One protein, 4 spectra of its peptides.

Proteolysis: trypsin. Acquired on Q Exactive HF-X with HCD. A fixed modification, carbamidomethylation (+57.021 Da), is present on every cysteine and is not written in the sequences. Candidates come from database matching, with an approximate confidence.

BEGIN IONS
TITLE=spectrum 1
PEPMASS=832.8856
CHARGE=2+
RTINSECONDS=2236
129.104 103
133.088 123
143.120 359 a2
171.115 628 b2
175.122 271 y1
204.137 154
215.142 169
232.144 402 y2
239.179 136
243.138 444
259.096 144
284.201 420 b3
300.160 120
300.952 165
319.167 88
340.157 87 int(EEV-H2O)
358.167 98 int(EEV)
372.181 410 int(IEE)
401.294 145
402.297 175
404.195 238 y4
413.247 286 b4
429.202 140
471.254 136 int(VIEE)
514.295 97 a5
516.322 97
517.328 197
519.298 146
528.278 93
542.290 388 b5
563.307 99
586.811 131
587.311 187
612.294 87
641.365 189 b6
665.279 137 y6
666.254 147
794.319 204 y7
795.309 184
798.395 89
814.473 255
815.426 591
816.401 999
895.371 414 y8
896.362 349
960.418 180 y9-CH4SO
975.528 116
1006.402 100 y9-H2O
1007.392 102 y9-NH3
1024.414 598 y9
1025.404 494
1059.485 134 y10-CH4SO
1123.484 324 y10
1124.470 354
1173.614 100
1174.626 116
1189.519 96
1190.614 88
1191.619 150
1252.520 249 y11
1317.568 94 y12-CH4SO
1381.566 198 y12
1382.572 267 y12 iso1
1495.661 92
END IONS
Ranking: {"AVIEEVETEM[+15.9949]NGDGR": "99%"}

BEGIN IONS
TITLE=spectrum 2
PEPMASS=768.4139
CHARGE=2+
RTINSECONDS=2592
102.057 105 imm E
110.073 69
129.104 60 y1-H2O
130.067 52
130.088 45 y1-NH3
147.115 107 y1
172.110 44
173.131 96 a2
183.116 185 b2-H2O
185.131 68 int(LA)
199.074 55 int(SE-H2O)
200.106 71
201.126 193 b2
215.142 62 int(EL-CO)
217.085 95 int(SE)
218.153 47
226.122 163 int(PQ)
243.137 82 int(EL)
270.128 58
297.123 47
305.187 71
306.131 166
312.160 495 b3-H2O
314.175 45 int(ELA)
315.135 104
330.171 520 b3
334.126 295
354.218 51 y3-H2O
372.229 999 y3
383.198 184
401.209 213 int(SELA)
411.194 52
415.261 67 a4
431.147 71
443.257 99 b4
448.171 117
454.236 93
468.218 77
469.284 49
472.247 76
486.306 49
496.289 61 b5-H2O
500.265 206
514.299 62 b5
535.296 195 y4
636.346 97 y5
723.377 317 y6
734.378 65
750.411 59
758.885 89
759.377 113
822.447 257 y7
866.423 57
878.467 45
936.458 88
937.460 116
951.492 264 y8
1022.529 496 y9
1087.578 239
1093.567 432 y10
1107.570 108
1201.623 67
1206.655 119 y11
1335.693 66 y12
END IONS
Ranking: {"LSELAAEVSTYPQK": "99%"}

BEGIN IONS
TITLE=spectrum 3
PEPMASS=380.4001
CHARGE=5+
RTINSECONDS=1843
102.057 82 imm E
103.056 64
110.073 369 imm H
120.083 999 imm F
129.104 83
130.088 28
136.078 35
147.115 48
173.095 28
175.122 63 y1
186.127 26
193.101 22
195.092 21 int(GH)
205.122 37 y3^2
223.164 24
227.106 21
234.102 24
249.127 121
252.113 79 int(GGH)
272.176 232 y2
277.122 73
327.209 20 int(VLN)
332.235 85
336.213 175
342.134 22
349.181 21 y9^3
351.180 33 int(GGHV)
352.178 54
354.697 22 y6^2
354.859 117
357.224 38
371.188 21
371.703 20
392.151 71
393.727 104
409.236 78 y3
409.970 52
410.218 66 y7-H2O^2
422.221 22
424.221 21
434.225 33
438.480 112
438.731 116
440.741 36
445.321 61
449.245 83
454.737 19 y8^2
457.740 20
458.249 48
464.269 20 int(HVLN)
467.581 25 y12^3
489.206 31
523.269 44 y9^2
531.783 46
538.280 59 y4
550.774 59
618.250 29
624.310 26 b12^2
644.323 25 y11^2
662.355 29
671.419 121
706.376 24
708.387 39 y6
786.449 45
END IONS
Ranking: {"FGGHVLNQHAEGIEHPR": "99%"}

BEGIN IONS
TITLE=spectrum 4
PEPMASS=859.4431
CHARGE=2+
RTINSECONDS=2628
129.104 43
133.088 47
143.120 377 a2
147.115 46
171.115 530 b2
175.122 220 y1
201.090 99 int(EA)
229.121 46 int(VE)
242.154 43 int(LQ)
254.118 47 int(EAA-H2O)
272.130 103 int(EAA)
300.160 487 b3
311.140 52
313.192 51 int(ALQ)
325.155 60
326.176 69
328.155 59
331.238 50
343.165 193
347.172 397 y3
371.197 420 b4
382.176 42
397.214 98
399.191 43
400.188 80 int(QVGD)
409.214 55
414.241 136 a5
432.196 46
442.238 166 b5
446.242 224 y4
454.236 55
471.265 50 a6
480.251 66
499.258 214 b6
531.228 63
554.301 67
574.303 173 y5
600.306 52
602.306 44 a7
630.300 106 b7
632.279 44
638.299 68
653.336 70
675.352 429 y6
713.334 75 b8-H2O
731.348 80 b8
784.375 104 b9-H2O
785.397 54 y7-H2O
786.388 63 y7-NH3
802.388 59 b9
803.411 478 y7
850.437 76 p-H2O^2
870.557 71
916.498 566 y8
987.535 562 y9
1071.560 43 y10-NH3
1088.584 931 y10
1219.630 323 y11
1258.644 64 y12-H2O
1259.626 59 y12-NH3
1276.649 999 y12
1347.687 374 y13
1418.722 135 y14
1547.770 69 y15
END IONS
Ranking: {"AVEAAGMTALQTQVGDR": "99%"}

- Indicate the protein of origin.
  Phosphoglucosamine mutase (glmM, A0A2R7ZWE5, Carnobacterium divergens).

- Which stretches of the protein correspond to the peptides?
  FGGHVLNQHAEGIEHPR (29-45), AVEAAGMTALQTQVGDR (296-312), LSELAAEVSTYPQK (362-375), AVIEEVETEMNGDGR (395-409).

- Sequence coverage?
  14% coverage, from 63 of 452 residues.